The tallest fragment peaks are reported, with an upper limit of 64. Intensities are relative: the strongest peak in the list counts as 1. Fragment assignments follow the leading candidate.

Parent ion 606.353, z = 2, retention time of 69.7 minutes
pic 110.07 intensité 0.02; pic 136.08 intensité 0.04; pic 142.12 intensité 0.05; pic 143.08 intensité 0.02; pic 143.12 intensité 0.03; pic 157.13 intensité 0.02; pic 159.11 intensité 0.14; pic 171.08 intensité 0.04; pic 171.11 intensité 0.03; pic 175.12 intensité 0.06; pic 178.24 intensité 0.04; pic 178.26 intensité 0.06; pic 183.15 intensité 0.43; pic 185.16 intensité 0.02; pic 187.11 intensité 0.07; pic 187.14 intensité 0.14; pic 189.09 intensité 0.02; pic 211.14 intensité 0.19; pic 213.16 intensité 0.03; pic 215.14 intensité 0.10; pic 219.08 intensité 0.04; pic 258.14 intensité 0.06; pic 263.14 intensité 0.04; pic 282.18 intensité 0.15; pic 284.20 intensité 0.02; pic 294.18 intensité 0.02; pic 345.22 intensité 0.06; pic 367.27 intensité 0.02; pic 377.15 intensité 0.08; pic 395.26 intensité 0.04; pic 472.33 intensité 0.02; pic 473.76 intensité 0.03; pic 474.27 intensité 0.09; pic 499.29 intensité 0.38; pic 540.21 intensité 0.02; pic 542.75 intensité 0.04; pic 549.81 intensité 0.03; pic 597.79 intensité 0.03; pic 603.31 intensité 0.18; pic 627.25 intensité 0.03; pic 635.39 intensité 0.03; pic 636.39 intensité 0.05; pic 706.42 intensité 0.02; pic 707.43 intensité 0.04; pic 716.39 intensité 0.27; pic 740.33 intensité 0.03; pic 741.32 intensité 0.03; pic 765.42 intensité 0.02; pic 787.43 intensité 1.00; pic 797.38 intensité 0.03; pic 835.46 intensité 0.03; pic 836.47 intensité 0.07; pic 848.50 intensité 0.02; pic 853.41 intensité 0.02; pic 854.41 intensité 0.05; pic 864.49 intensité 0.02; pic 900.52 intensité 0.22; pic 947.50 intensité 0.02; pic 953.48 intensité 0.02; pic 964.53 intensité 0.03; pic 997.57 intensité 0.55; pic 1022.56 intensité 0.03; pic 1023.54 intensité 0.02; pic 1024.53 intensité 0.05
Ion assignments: y(7) at 787.43; y(9) at 997.57; int PI-28 at 183.15; y(9)^2 at 499.29; y(6) at 716.39; y(8) at 900.52; int PI at 211.14; y(5) at 603.31; int PIA at 282.18; a(2) at 187.14; b(2) at 215.14; y(4) at 474.27; y(3) at 345.22; y(1) at 175.12; int PIAI at 395.26; y(10)^2 at 549.81; int GL-28 at 143.12; int GL at 171.11; a(3) at 284.20; b(3)-18 at 294.18
Proposed peptide: ITPIAIEEGLR
Confidence: 99%
PTMs: none
Chemical formula: C54H94N14O17
Theoretical neutral mass: 1210.6921 Da
Bond coverage: 9 of 10
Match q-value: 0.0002
Precursor neutral mass: 1210.691 Da
Peptide ends: one end was not made by the enzyme
Residues whose order the peaks leave open: G9-L10

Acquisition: Sample organism: Moorella thermoacetica ATCC 39073. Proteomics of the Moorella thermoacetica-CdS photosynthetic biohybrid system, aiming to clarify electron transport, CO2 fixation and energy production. Recorded for this sample: strain: ATCC 39073. The proteins had been digested by trypsin. Mass spectrometer Orbitrap Fusion Lumos, fragmentation HCD.